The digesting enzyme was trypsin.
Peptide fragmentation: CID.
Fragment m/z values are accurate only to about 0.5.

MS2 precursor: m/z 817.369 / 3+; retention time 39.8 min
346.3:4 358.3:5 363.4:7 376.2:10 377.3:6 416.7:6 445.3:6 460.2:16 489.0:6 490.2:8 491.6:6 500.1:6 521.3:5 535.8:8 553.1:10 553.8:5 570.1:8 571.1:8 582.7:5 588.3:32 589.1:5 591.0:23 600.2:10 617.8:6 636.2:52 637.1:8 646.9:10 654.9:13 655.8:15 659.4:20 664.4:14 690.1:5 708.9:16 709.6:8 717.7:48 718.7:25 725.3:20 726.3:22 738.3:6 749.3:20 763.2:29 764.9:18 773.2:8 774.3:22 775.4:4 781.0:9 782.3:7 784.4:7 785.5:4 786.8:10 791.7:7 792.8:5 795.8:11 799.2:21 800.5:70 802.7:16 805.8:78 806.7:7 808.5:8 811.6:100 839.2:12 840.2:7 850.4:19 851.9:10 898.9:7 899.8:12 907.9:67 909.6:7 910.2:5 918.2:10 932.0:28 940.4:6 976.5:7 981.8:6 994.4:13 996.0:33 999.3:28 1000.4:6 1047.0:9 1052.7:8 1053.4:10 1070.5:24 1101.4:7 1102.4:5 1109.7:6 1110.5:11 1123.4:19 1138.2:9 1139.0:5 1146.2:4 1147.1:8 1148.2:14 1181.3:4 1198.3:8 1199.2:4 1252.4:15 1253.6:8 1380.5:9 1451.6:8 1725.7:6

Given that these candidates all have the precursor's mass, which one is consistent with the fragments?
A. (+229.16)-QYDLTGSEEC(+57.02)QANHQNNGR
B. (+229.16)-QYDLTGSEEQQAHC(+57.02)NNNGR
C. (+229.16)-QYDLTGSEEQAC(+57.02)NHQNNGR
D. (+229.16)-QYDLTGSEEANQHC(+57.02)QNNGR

C, that is, (+229.16)-QYDLTGSEEQAC(+57.02)NHQNNGR.

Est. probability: 99%
What each peak is: prec-H2O(3+) at 811.6, y14(2+) at 800.5, y16(2+) at 907.9, b3 at 636.2, b15(2+) at 996.0, y5 at 588.3, b14(2+) at 932.0, y8 at 999.3, y9 at 1070.5, b11(2+) at 726.3, b4 at 749.3, y6 at 725.3, b5 at 850.4, b8 at 1123.4, y4 at 460.2, y11-NH3(2+) or y11-H2O(2+) at 655.8, b9 at 1252.4, y11(2+) at 664.4, b7 at 994.4, y7 at 839.2, y9-NH3 or b16(2+) at 1053.4, y18(2+) at 1047.0, b10 at 1380.5, b9 isotope at 1253.6, y9(2+) at 535.8, b3 isotope at 637.1, b11 at 1451.6, y7 isotope at 840.2, b7-H2O at 976.5, y16-H2O(2+) at 898.9, b9-H2O(2+) at 617.8, y8(2+) at 500.1, b13 at 1725.7, y8 isotope at 1000.4, b2 at 521.3, y5 isotope at 589.1, b1 at 358.3